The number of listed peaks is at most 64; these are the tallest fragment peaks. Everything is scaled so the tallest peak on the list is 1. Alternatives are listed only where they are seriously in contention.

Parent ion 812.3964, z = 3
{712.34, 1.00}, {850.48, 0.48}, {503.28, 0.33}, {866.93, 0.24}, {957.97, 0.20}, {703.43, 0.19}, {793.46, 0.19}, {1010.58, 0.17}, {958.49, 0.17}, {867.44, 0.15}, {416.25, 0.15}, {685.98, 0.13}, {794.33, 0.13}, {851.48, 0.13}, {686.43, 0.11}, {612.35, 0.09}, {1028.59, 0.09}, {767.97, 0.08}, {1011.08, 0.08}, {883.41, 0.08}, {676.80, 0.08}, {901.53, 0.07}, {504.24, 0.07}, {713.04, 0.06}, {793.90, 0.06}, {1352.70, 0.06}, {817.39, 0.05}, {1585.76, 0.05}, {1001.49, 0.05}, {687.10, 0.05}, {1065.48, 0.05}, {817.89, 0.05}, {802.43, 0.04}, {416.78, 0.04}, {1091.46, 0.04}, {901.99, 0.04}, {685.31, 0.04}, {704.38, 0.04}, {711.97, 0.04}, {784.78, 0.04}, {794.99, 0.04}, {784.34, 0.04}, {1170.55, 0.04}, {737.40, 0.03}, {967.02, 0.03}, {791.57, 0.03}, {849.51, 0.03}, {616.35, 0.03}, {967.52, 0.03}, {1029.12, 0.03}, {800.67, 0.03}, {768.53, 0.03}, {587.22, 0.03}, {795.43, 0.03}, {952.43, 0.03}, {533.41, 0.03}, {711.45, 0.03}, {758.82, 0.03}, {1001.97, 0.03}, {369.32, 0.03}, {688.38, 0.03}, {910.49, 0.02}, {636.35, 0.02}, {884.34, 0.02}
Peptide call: (tmtpro)-C(cam)GNTIPDDDNQVVSLSPGSR (secure, 99%)
PTMs: a TMTpro tag on the N-terminus and carbamidomethylation on C1 | Explained intensity: 44% | Bonds covered: 9 of 19 | Protein match: Laminin subunit beta-1 (LAMB1, P07942) | Protein positions: 643-662 | Protein's organism: Homo sapiens | Measured neutral mass: 2434.167 Da | Residues the ladder does not order: C1-N3, P6-Q11, P17-R20
Assignments: {"416.25": "y4+", "503.28": "y5+", "616.35": "y6+", "636.35": "b3+", "685.31": "y7-H2O+", "686.43": "y7-NH3+", "703.43": "y7+", "704.38": "y7+ isotope", "737.40": "b4+", "758.82": "b11-H2O++", "767.97": "b11++", "793.46": "y15++", "802.43": "y8+", "817.39": "b12++", "850.48": "b5+", "851.48": "b5+ isotope", "866.93": "b13++", "901.53": "y9+", "910.49": "b14++", "967.02": "b15++", "1001.49": "b16-H2O++", "1010.58": "b16++", "1585.76": "y15+"}

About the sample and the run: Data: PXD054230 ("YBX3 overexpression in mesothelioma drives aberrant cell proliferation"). The sample under study is from Homo sapiens. Recorded for this sample: material: cultured cells; extract: OOPS interface (RNA-bound proteins); mixed conditions: mesothelioma patient-derived cell lines 7T, 8T, 13T and healthy primary control cells. The sample was digested using trypsin. Measured on Orbitrap Fusion Lumos (CID). Fragment m/z values are accurate only to about 0.5.